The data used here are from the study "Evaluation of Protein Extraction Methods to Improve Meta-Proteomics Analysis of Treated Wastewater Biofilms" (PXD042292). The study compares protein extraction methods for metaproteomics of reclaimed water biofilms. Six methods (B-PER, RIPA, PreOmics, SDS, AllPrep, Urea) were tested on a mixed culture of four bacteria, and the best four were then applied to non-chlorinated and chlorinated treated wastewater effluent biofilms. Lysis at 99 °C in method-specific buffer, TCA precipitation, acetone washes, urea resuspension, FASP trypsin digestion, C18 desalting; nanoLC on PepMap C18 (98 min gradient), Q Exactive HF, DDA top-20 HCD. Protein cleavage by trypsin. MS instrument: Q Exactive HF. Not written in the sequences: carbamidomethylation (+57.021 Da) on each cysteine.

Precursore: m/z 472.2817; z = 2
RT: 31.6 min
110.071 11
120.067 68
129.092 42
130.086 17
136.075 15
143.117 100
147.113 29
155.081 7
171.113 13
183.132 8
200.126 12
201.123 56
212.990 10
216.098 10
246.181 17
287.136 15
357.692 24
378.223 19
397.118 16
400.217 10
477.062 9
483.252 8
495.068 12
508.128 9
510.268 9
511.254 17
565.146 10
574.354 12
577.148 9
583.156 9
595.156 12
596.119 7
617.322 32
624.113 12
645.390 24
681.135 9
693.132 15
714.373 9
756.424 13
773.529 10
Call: GLQATNIVK, near certain
PTMs: none
Theoretical neutral mass: 942.5498 Da
Mass error: -1.0 ppm
Bond coverage: 5 of 8
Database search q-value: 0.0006
From protein: Cold shock domain-containing protein (cspC_2, A0A1B4XLT9)
Location: 57-65
Taxon: Enterococcus faecalis
Measured neutral mass: 942.549 Da
Stretches of unproven order: G1-L2, T5-I7
Peak annotations: 130.086 [y1-17], 143.117 [a2], 147.113 [y1], 171.113 [b2], 246.181 [y2], 287.136 [ATN internal], 378.223 [y7-18^2], 400.217 [ATNI internal], 574.354 [y5], 645.390 [y6], 756.424 [y7-17]